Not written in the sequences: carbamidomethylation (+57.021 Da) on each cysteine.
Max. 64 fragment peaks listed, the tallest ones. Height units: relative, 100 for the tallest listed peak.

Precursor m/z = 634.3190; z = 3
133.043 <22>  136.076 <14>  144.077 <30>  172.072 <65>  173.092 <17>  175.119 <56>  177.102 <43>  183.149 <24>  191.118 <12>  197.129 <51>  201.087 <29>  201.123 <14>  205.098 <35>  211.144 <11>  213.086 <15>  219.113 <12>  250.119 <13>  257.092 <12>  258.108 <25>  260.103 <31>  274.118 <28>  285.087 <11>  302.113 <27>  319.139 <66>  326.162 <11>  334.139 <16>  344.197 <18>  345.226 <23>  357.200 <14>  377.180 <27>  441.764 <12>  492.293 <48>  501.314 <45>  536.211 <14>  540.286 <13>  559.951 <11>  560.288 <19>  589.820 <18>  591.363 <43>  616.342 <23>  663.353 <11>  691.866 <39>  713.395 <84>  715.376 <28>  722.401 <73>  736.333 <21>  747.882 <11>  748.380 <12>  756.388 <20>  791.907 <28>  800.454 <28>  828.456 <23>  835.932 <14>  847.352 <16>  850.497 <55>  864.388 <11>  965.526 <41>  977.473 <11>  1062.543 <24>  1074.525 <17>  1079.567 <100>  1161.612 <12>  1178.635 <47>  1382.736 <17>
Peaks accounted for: 175.119 y(1), 345.226 y(3), 492.293 y(4), 591.363 y(5), 722.401 y(6), 850.497 y(7), 965.526 y(8), 1079.567 y(9), 540.286 y(9)++, 1178.635 y(10), 589.820 y(10)++, 663.353 y(11)++, 1382.736 y(12), 691.866 y(12)++, 756.388 y(13)++, 791.907 y(14)++, 172.072 b(2), 319.139 b(3), 1062.543 y(9)-NH3, 1161.612 y(10)-NH3, 302.113 b(3)-NH3, 144.077 a(2), 173.092 int(AE-CO), 177.102 int(GF-CO), 191.118 int(FA-CO), 201.087 int(AE), 205.098 int(GF), 219.113 int(FA), 258.108 int(AEG), 334.139 int(EGF)
Interpretation: NGFAEGFVNDKMVFGLR - very strong
Modifications: none; Calculated mass: 1899.9302 Da; Matched intensity: 59%; Cleavages seen: 14 of 16; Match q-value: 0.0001; Observed mass: 1899.935 Da; Order taken from the database: N1-G2, G15-L16

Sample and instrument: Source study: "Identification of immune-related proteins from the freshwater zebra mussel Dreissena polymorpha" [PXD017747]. The sample was prepared from Dreissena polymorpha. Proteolysis was carried out with trypsin. The mass spectrometer was Q Exactive HF.